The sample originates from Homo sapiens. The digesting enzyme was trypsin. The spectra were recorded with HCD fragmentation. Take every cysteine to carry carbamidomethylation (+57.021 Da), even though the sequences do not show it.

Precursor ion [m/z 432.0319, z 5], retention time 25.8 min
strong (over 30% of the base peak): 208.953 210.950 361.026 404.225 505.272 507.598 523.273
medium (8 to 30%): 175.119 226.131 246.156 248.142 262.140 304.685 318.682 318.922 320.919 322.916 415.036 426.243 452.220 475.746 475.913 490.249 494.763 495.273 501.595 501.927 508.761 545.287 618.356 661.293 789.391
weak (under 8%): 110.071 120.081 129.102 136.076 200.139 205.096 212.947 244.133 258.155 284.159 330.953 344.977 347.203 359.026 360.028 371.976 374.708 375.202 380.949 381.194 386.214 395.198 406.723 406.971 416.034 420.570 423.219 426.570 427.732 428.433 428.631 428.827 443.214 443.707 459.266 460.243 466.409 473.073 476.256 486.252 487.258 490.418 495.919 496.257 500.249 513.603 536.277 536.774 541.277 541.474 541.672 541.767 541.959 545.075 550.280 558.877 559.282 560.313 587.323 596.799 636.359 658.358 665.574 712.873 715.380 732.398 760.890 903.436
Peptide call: TRQHIPYREDKNLTGTAR (confident)
Modified residues: none
Chemical formula: C91H150N32O29
Monoisotopic mass: 2155.1246 Da
Share of listed intensity explained: 42%
Protein: Casein kinase I isoform alpha (CSNK1A1, P48729)
Taxon: Homo sapiens
Stretches of unproven order: T1-R2, P6-K11
Assignments: y1 (175.12), y2 (246.16), y3 (347.20), y4 (404.23), y5 (505.27), y6 (618.36), y7 (732.40), y13^2 (760.89), y13^3 (507.60), y14^3 (545.29), b2 (258.16), b3 (386.21), b4 (523.27), b4^2 (262.14), b5 (636.36), b5^2 (318.68), b11^2 (712.87), b12^3 (513.60), y5-H2O (487.26), y5-H2O^2 (244.13), p-H2O^5 (428.43), p-NH3^5 (428.63), int PYRED (661.29), int PYREDK (789.39), imm(H) (110.07), imm(Y) (136.08), p-NH3^5 isotope (428.83)